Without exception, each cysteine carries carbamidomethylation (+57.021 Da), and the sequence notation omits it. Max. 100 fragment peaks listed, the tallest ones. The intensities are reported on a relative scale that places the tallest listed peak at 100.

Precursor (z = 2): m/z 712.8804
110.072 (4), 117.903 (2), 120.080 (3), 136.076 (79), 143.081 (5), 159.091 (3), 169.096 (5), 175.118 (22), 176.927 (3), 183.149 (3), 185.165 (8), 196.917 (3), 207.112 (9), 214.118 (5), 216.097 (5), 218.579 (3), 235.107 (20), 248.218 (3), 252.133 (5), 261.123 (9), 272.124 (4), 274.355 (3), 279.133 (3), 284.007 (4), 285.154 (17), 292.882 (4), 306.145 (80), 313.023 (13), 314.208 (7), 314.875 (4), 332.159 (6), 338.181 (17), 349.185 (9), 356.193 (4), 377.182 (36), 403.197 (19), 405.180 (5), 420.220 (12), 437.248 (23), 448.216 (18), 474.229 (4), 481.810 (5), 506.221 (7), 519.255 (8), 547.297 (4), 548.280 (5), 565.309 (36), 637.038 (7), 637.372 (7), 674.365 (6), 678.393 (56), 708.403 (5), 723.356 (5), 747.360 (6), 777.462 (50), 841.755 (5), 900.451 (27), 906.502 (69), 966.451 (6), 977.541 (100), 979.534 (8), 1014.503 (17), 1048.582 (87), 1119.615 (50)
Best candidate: AAYAAAEVLQVYR - confident, 99%
Modified residues: none | Mass error: +0.2 ppm | Share of listed intensity explained: 76% | Protein match: NF-kappa-B inhibitor delta (NFKBID, Q8NI38) | Species: Homo sapiens | Observed mass: 1423.746 Da | Order not fixed by the main ion series: none
Fragment assignments: 977.541 = y8 | 1048.582 = y9 | 306.145 = b3 | 136.076 = immonium Y | 906.502 = y7 | 678.393 = y5 | 777.462 = y6 | 1119.615 = y10 | 565.309 = y4 | 377.182 = b4 | 437.248 = y3 | 175.118 = y1 | 235.107 = int. AY | 448.216 = b5 | 338.181 = y2 | 420.220 = y3-NH3 | 207.112 = int. AY-CO | 349.185 = a4 | 519.255 = b6 | 747.360 = b8 | 214.118 = int. AAA | 143.081 = b2 | 548.280 = y4-NH3 | 547.297 = y4-H2O | 272.124 = int. AAE

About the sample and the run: organism=Homo sapiens. MS2 fragmentation method: HCD.